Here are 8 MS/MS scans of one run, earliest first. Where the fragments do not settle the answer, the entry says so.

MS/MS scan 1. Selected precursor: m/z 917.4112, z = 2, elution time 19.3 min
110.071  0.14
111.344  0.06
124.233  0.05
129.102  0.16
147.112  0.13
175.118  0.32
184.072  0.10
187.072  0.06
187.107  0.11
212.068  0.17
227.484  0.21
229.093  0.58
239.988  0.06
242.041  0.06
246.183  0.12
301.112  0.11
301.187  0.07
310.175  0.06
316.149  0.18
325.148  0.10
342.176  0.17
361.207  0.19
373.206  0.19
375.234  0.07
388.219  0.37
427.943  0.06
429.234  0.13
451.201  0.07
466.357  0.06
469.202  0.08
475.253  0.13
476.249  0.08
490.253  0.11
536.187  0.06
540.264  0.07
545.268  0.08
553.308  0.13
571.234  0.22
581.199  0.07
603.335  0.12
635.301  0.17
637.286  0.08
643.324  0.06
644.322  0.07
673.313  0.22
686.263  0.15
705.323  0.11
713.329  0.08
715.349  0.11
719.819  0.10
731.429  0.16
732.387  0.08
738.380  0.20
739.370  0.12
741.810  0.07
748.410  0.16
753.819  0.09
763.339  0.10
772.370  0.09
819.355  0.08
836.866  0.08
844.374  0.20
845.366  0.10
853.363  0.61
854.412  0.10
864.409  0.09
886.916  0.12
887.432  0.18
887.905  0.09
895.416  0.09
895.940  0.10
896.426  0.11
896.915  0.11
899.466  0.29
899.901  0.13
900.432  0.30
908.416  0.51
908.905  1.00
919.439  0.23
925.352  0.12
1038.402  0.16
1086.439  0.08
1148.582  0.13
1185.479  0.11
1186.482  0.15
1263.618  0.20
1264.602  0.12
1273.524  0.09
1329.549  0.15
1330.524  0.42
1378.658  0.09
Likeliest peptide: C(+39.99)VGRDDREDITHSYK - 35%; alternatively other - 65%
Neutral mass: 1832.808 Da
Identified fragments: prec-17^2 = 908.905 | prec-18^2 = 908.416 | b5 = 571.234 | b14^2 = 844.374 | y10 = 1263.618 | y6 = 748.410 | b6 = 686.263 | H immonium = 110.071 | y1 = 147.112 | y9 = 1148.582 | b13-18^2 = 753.819 | y11 = 1378.658 | b9 = 1086.439 | y2 = 310.175

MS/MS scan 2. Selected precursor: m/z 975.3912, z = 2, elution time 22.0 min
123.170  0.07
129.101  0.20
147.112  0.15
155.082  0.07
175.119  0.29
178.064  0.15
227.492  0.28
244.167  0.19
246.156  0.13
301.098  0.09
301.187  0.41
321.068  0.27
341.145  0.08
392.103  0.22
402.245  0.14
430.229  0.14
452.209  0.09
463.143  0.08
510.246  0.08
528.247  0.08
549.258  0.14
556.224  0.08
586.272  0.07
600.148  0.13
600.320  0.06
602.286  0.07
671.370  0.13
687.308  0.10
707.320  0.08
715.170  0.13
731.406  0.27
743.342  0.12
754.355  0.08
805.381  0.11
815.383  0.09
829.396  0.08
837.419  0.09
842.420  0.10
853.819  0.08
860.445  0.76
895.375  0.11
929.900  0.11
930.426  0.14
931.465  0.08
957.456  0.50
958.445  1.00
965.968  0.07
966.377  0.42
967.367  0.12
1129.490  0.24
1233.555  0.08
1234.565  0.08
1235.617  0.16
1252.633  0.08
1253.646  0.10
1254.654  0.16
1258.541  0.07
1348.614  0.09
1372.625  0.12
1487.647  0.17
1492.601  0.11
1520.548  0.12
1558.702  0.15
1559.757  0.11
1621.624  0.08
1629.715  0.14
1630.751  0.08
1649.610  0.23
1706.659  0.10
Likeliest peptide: C(+57.02)C(+57.02)AADDKEAC(+57.02)FAVEGPK with a sodium ion in place of a proton (+21.982 Da); the site is not settled - 90%
Protein match: Albumin (ALB, P02769)
Neutral mass: 1948.768 Da
Identified fragments: prec-18^2 = 966.377 | y3 = 301.187 | b2 = 321.068 | b14 = 1649.610 | b3 = 392.103 | y1-18 = 129.101 | y2 = 244.167 | y13 = 1487.647 | y11 = 1235.617 | y1 = 147.112 | y14 = 1558.702 | y15 = 1629.715 | y4 = 430.229 | b6 = 715.170 | y12 = 1372.625 | b13 = 1520.548 | y16^2 = 895.375 | b4 = 463.143 | b15^2 = 853.819

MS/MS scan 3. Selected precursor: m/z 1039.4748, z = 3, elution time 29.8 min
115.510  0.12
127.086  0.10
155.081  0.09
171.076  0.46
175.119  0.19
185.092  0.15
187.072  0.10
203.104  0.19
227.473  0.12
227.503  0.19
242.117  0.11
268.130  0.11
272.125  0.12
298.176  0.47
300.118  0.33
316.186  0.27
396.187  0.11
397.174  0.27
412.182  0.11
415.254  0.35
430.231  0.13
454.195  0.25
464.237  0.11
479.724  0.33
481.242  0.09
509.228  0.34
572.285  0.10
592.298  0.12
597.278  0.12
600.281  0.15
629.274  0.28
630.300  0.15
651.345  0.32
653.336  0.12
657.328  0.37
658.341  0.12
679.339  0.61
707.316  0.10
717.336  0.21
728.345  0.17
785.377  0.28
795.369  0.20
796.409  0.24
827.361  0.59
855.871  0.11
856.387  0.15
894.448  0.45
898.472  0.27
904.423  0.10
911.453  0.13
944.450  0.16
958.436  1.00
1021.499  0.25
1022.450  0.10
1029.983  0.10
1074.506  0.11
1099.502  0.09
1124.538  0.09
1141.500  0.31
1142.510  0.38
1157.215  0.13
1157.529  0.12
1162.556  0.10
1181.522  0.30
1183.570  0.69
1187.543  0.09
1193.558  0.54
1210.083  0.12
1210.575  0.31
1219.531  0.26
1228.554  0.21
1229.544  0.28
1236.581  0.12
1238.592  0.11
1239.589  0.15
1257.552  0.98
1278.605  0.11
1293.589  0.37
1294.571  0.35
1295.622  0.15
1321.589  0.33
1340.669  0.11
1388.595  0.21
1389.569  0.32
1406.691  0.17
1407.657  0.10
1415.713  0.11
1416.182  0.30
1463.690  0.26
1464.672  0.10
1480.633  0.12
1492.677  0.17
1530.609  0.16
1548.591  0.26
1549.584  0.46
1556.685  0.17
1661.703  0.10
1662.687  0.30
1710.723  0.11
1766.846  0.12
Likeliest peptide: GLP(+15.99)GPP(+15.99)GAPGP(+15.99)QGFQGPP(+15.99)GEP(+15.99)GEP(+15.99)GASGPM(+15.99)GPR - 25%; alternatively GLP(+15.99)GP(+15.99)PGAP(+15.99)GPQGFQGPP(+15.99)GEP(+15.99)GEP(+15.99)GASGPM(+15.99)GPR - 10%; alternatively other - 65%
Neutral mass: 3115.403 Da
Identified fragments (best match): y10 = 958.436 | y13 = 1257.552 | b8 = 679.339 | y17^2 = 827.361 | y13-64 = 1193.558 | y23^2 = 1142.510 | y10^2 = 479.724 | internal-P(+15.99)GE = 300.118 | a8 = 651.345 | y13^2 = 629.274 | internal-PP(+15.99)GE = 397.174 | y25^2 = 1219.531 | b16 = 1463.690 | y7 = 717.336 | y29^2 = 1388.595 | y1 = 175.119 | y16 = 1556.685 | y6 = 630.300 | y7-64 = 653.336 | y13-64^2 = 597.278 | b12 = 1074.506 | b14 = 1278.605 | internal-P(+15.99)GP = 268.130 | internal-PGP(+15.99)Q = 396.187 | y18^2 = 855.871 | y18 = 1710.723 | y25-64^2 = 1187.543

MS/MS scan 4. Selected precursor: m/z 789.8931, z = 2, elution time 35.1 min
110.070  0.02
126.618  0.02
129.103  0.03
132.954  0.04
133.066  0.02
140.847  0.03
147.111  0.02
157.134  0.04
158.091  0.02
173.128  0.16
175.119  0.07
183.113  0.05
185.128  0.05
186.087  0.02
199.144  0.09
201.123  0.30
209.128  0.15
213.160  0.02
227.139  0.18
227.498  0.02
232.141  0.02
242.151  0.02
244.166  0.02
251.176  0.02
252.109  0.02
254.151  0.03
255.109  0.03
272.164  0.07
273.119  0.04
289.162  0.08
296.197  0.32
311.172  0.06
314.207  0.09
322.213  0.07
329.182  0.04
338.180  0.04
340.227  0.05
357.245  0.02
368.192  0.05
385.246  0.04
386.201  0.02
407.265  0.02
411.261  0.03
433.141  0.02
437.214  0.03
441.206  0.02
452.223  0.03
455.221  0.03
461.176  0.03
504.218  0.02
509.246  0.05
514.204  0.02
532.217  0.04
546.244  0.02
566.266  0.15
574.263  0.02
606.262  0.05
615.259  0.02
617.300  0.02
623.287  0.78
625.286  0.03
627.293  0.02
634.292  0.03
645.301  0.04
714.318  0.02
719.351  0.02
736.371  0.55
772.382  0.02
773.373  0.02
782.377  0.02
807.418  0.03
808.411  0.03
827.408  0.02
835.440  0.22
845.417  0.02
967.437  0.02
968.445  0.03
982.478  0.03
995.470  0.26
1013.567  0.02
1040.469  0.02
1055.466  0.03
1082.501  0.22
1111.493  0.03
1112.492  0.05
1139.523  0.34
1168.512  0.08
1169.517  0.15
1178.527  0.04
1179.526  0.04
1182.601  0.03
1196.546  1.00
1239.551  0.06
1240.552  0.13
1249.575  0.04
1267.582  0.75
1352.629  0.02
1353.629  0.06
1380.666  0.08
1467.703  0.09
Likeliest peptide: (+26.02)-ISIAGGSC(+57.02)AIGGGYGGR - 90%
PTMs: an acetaldehyde adduct on the N-terminus and carbamidomethylation on C8
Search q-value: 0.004
Neutral mass: 1577.772 Da
Order not shown by the fragments: I1-S2, G6-S7
Identified fragments: y7 = 623.287 | y8 = 736.371 | b2 = 227.139 | b2-18 = 209.128 | y6 = 566.266 | a2 = 199.144 | y13 = 1168.512 | y3 = 289.162 | y1 = 175.119 | b3-18 = 322.213 | y14 = 1239.551 | y5 = 509.246 | y7-17 = 606.262 | b3 = 340.227 | internal-SIAG = 329.182 | internal-AGGS = 273.119 | y12 = 1111.493 | y4 = 452.223 | b4 = 411.261 | y9 = 807.418 | y15 = 1352.629 | y2 = 232.141 | internal-AGG = 186.087 | y1-17 = 158.091 | y10 = 967.437 | y8-17 = 719.351 | internal-IAG = 242.151

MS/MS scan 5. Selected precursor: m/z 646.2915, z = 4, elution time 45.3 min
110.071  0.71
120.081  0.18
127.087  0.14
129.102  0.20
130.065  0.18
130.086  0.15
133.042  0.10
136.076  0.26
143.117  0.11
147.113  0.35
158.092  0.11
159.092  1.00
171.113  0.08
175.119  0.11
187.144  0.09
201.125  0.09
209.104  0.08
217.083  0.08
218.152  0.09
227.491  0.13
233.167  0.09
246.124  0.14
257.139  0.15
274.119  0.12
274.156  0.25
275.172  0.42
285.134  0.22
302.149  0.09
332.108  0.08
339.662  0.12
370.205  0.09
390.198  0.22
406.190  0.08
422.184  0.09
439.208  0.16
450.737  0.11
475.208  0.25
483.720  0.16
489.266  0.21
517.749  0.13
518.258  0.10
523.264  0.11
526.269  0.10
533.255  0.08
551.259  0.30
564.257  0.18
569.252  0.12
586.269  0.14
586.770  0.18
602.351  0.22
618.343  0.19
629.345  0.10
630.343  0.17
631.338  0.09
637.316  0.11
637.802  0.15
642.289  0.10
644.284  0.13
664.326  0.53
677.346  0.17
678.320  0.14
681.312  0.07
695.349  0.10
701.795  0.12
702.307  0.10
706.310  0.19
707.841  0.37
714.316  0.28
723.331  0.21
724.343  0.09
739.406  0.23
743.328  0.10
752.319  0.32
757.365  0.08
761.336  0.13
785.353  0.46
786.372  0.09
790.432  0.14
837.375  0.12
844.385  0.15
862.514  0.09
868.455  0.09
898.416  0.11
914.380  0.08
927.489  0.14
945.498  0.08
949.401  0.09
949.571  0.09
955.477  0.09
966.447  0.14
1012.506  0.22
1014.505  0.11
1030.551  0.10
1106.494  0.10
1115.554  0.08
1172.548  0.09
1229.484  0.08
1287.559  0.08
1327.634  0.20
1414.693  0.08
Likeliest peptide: (+26.02)-QFHFHWGITDDC(+57.02)GSEHLVDGAK - 90%
PTMs: an acetaldehyde adduct on the N-terminus and carbamidomethylation on C12
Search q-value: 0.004
Neutral mass: 2581.137 Da
Order not shown by the fragments: Q1-F2
Identified fragments: W immonium = 159.092 | H immonium = 110.071 | y3 = 275.172 | y1 = 147.113 | y14^2 = 752.319 | a2 = 274.156 | b7-17^2 = 475.208 | y7 = 739.406 | b4-17^2 = 285.134 | y4 = 390.198 | y6 = 602.351 | y10 = 1012.506 | b5 = 723.331 | y5 = 489.266 | y1-18 = 129.102 | b5-17 = 706.310 | F immonium = 120.081 | y11^2 = 586.770 | b7^2 = 483.720 | b3 = 439.208 | y1-17 = 130.086 | b4 = 586.269 | b7 = 966.447 | a1 = 127.087 | y12^2 = 644.284 | y16^2 = 837.375 | b4-17 = 569.252 | y13^2 = 701.795 | internal-GI-28 = 143.117 | y14-18^2 = 743.328 | C(cam) immonium = 133.042 | b2 = 302.149 | b3-17 = 422.184 | y9 = 955.477 | y7^2 = 370.205 | y2-17 = 201.125 | y8 = 868.455 | y11 = 1172.548 | b7-17 = 949.401 | y2 = 218.152 | internal-TD = 217.083 | y12 = 1287.559 | internal-TDD = 332.108 | internal-GI = 171.113

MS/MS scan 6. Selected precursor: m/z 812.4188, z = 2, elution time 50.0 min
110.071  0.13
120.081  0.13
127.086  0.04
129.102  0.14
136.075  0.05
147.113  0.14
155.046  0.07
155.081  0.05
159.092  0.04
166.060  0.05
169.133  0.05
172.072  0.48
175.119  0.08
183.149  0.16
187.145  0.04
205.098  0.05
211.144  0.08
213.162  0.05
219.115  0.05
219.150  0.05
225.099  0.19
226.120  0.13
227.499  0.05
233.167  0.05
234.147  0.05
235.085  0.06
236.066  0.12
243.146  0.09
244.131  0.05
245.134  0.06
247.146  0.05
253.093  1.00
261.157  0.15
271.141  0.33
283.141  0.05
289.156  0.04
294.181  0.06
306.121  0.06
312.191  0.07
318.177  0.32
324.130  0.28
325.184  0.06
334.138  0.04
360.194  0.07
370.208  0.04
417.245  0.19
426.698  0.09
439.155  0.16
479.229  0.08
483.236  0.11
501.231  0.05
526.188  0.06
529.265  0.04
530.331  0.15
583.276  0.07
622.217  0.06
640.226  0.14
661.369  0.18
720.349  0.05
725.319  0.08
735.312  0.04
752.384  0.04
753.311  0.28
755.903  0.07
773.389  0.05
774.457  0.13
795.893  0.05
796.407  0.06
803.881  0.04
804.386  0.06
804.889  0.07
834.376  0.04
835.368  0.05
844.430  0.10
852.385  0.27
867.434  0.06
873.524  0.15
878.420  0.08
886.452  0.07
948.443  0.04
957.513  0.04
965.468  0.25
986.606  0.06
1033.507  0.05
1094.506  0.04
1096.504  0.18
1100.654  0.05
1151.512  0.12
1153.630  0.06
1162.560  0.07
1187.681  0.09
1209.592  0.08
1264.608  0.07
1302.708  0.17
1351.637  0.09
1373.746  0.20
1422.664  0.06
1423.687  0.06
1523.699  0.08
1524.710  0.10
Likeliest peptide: unidentified
Neutral mass: 1622.823 Da

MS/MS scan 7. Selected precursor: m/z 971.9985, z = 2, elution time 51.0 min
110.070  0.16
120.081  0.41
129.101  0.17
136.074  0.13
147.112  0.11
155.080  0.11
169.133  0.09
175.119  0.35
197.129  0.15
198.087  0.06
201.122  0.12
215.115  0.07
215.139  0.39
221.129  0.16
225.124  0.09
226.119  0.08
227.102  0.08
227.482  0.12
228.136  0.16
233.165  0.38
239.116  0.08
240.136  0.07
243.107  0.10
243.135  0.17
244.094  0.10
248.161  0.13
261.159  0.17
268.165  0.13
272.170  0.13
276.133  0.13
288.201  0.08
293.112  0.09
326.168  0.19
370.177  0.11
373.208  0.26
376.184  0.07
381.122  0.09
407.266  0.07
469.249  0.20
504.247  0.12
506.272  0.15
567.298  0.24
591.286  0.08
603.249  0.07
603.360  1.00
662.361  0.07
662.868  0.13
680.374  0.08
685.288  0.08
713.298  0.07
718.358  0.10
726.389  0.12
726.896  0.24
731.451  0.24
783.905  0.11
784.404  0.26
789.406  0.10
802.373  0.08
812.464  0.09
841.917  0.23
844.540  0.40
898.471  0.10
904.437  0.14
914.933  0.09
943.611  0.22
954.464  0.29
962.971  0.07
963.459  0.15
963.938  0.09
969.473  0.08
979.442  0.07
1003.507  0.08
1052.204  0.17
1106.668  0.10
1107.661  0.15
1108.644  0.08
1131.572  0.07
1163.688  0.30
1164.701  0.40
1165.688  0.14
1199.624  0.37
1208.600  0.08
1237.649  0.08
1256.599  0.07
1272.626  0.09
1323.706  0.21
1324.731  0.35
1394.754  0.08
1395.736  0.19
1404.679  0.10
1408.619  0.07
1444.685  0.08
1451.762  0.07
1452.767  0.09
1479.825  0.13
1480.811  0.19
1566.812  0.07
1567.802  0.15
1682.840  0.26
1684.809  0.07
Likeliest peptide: FLDN(+0.98)GAC(+57.02)GYVLKPAFLR via the M+1 peak - 90%
PTMs: deamidation on N4 and carbamidomethylation on C7
Formula: C90H136N22O24S
Protein match: 1-phosphatidylinositol 4,5-bisphosphate phosphodiesterase delta-1 (PLCD1, P10895)
Neutral mass: 1941.982 Da (M+1 peak)
Order not shown by the fragments: F1-L2, P13-F15
Identified fragments: y5 = 603.360 | F immonium = 120.081 | y7 = 844.540 | y10+i = 1164.701 | a2 = 233.165 | y1 = 175.119 | y10 = 1163.688 | y14^2+i = 784.404 | y13^2+i = 726.896 | y6 = 731.451 | y8 = 943.611 | y11 = 1323.706 | b2 = 261.159 | y11^2+i = 662.868 | Y immonium = 136.074 | y13^2 = 726.389 | y14^2 = 783.905 | y9 = 1106.668 | internal-N(+0.98)GA = 244.094 | y13+i = 1452.767 | internal-C(+57.02)GY = 381.122 | y2 = 288.201 | y12 = 1394.754 | b3 = 376.184 | y11^2 = 662.361 | y14 = 1566.812 | prec-17^2 = 962.971 | y13 = 1451.762

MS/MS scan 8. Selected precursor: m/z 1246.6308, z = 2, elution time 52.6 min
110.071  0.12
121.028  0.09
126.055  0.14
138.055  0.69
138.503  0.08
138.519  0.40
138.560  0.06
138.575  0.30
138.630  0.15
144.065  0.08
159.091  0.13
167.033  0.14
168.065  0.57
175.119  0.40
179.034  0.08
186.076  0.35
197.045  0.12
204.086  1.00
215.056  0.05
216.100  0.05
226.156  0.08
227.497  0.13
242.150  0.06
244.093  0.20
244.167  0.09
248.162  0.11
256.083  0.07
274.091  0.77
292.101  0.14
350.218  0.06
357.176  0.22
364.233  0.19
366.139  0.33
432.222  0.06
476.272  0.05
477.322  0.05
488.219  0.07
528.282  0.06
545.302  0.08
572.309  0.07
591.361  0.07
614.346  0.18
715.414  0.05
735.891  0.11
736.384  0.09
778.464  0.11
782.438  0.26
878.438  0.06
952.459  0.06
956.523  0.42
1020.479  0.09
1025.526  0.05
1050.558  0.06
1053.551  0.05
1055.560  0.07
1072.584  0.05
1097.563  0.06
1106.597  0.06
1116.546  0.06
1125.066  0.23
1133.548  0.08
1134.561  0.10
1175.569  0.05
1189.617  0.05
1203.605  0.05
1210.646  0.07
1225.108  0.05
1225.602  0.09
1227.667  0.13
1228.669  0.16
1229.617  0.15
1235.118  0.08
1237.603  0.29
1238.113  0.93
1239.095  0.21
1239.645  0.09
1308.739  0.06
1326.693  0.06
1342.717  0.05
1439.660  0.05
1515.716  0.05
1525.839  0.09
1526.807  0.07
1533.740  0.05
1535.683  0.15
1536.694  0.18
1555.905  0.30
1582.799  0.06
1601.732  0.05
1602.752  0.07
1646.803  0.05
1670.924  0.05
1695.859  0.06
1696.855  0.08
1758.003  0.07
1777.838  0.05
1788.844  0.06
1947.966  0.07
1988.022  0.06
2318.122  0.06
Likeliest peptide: NELMYQLEQDRDLQAVLQER via the M+1 peak - 65%; alternatively NELMYQLEQ(+0.98)DRDLQAVLQER - 10%; alternatively NELMYQLEQDRDLQ(+0.98)AVLQER - 5%; alternatively NELMYQ(+0.98)LEQDRDLQAVLQER - 5%
Protein match: ATP-dependent RNA helicase A (DHX9, Q28141)
Neutral mass: 2491.247 Da (M+1 peak)
Identified fragments (best match): prec-17^2+i = 1238.113 | y1 = 175.119 | prec-17^2 = 1237.603 | b3 = 357.176 | b2 = 244.093 | y10^2 = 614.346 | b12+i = 1536.694 | y10+i = 1228.669 | b12 = 1535.683 | y10 = 1227.667 | y12^2 = 735.891 | y4 = 545.302 | y14-17+i = 1696.855 | y10-17 = 1210.646 | b4 = 488.219 | y13-17 = 1582.799 | y3 = 432.222 | y14-17 = 1695.859 | y4-17 = 528.282 | a2 = 216.100 | y9-18 = 1053.551 | y11 = 1342.717 | y6 = 715.414

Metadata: Origin (species): Bos taurus. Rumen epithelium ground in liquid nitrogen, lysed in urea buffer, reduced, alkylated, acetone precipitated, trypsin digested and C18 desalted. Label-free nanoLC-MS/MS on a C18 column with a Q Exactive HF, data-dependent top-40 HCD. Recorded for this sample: strain: Holstein; material: rumen epithelium. For digestion, trypsin was used. Recorded with HCD fragmentation (instrument: Q Exactive HF).